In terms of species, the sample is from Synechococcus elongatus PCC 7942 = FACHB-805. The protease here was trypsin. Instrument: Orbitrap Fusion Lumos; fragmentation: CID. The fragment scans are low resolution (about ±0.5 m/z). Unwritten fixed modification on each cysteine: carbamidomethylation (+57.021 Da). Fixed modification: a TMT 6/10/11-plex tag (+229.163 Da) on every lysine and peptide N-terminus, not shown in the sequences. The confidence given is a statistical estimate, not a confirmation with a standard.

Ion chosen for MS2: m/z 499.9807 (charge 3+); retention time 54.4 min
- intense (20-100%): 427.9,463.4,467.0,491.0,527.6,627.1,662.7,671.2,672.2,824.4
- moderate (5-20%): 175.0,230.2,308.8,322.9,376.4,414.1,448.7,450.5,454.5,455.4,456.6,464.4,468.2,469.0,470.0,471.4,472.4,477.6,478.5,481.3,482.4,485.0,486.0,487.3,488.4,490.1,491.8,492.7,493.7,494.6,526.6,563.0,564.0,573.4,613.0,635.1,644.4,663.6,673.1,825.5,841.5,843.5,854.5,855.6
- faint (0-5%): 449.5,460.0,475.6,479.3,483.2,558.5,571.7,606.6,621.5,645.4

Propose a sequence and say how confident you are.
GKPLAQAQAR
How sure: 0.99
Other contenders: n/a

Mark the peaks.
y1 175.0 | y5 573.4 | y9^2+ 606.6 | b5^2+ 463.4 | b6^2+ 527.6 | b7^2+ 563.0 | b8^2+ 627.1 | b9^2+ 662.7 | b5-H2O^2+ 454.5 | y6^2+ or b2^2+ 322.9 | y8^2+ or b4^2+ 427.9 | b2 or y6 644.4 | b4 or y8 854.5

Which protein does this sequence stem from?
Probable small ribosomal subunit protein cS23 (mut3G, O05161), residues 93 to 102.

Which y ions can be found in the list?
y1, y5 and y9.